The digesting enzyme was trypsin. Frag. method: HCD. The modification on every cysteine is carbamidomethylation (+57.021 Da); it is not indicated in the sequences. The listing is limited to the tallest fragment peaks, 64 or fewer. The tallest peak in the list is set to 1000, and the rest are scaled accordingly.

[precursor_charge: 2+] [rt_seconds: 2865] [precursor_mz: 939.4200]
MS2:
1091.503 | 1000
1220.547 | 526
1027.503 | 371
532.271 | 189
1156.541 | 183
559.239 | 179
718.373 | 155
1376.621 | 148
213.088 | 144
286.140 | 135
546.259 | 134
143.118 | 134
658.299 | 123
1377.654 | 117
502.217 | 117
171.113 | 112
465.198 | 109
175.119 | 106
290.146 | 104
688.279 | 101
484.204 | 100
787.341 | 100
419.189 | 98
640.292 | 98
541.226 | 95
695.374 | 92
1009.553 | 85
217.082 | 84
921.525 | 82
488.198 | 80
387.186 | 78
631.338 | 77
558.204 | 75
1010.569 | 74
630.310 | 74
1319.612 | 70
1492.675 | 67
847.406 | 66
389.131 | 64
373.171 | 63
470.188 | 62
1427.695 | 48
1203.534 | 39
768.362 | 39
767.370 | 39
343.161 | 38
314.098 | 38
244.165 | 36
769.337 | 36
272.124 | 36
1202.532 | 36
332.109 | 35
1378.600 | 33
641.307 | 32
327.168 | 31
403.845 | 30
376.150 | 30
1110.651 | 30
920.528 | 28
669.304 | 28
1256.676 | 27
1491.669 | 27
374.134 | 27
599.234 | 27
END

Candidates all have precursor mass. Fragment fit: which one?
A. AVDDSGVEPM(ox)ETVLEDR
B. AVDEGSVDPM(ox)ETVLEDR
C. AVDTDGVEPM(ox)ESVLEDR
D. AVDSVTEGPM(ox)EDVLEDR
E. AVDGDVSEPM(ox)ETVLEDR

Choose C, AVDTDGVEPM(ox)ESVLEDR. Tally of matched b and y ions: 8 for A, 11 for B, 20 for C, 8 for D and 9 for E.

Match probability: 90%
Interpreted peaks: a2 143.118; b2 171.113; y1 175.119; DT internal 217.082; DGV internal 272.124; b3 286.140; y2 290.146; DTD-H2O internal 314.098; DTD internal 332.109; TDGV internal 373.171; b4 387.186; DTDG internal 389.131; y3 419.189; b5-H2O 484.204; b5 502.217; y4 532.271; b6-H2O 541.226; y9^2 546.259; b6 559.239; a7 630.310; y5 631.338; b7-H2O 640.292; b7 658.299; y6 718.373; b8-H2O 769.337; b8 787.341; y7 847.406; y9-CH4SO 1027.503; y9 1091.503; y10-CH4SO 1156.541; y10-H2O 1202.532; y10-NH3 1203.534; y10 1220.547; y11 1319.612; y12 1376.621; y13 1491.669